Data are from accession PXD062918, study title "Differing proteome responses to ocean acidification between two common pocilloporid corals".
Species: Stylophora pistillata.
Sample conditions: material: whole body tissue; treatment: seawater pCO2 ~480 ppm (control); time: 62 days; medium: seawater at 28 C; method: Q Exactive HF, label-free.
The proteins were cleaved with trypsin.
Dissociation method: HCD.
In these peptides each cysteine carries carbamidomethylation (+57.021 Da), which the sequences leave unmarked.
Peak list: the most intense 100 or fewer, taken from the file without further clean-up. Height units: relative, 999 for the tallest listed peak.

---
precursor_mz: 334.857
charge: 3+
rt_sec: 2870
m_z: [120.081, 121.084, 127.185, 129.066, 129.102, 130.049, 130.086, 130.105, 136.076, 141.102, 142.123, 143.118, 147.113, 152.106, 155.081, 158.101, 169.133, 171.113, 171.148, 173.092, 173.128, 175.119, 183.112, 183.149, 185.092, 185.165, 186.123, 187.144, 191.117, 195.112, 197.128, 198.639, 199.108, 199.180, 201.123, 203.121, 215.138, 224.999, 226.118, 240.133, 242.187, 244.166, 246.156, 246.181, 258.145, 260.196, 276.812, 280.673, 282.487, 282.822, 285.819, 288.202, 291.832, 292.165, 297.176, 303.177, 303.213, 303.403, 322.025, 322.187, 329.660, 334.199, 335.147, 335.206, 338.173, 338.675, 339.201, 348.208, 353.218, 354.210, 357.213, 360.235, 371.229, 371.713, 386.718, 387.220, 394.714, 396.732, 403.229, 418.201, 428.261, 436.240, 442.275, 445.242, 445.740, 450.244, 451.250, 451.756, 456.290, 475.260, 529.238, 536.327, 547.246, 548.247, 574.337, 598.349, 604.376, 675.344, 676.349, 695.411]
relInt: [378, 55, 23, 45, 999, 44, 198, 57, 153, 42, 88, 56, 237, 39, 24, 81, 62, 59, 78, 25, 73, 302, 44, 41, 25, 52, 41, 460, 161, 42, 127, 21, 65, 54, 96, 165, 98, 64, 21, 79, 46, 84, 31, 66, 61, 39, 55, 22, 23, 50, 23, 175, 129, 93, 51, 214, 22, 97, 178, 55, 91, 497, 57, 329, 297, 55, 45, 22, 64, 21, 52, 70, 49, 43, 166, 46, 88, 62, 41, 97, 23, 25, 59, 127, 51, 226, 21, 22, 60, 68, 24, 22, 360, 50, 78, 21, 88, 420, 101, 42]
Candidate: LTIKEDGAR
Reliability: 0.99
Chemical formula: C42H75N13O15
Monoisotopic mass: 1001.5506 Da
Share of listed intensity explained: 30%
Bond coverage: 8 of 8
Protein: Phosphate carrier protein, mitochondrial (Slc25a3, A0A2B4S317)
Residues: 99-107
Species: Stylophora pistillata
Neutral mass: 1001.549 Da
Residues the ladder does not order: none
Labelled peaks: 175.119 = y1, 246.156 = y2, 303.177 = y3, 418.201 = y4, 547.246 = y5, 675.344 = y6, 338.173 = y6 2+, 394.714 = y7 2+, 445.242 = y8 2+, 215.138 = b2, 529.238 = y5-H2O, 329.660 = y6-NH3 2+, 436.240 = y8-H2O 2+, 197.128 = b2-H2O, 187.144 = a2, 353.218 = int. IKE-H2O, 371.229 = int. IKE, 338.675 = y6 2+ 13C, 445.740 = y8 2+ 13C, 548.247 = y5 13C, 676.349 = y6 13C